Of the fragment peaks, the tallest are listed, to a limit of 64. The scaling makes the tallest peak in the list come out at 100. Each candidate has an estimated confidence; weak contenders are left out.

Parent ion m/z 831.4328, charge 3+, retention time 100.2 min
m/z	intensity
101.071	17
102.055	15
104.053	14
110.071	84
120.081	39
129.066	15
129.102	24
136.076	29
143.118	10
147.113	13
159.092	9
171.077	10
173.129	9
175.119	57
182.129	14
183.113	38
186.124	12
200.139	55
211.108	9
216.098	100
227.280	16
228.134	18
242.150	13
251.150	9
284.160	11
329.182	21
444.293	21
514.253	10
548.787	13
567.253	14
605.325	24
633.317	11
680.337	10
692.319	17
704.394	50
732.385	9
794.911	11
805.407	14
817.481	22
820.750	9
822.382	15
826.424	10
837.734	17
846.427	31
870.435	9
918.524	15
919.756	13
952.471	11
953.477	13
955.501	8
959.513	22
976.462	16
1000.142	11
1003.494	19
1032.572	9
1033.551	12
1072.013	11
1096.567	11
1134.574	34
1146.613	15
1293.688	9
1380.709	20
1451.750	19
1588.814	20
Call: [Gln->pyro-Glu]-QVSEGVAHIHASFNNTIVTITDR
ID confidence: 90%
Calculated mass: 2491.2456 Da
Precursor mass error: +12.4 ppm
Precursor neutral mass: 2491.277 Da
Peak assignments: [(101.071, "immonium Q"), (102.055, "immonium E"), (110.071, "immonium H"), (120.081, "immonium F"), (175.119, "y1"), (183.113, "a2"), (211.108, "b2"), (228.134, "internal GVA"), (329.182, "internal NTI"), (605.325, "y5"), (704.394, "y6"), (732.385, "y20(3+)"), (794.911, "y14(2+)"), (817.481, "y7"), (918.524, "y8"), (955.501, "y17(2+)"), (1032.572, "y9"), (1033.551, "y19(2+)"), (1146.613, "y10"), (1293.688, "y11"), (1380.709, "y12"), (1451.750, "y13"), (1588.814, "y14")]

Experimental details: Enzyme: trypsin. Peptide fragmentation: HCD.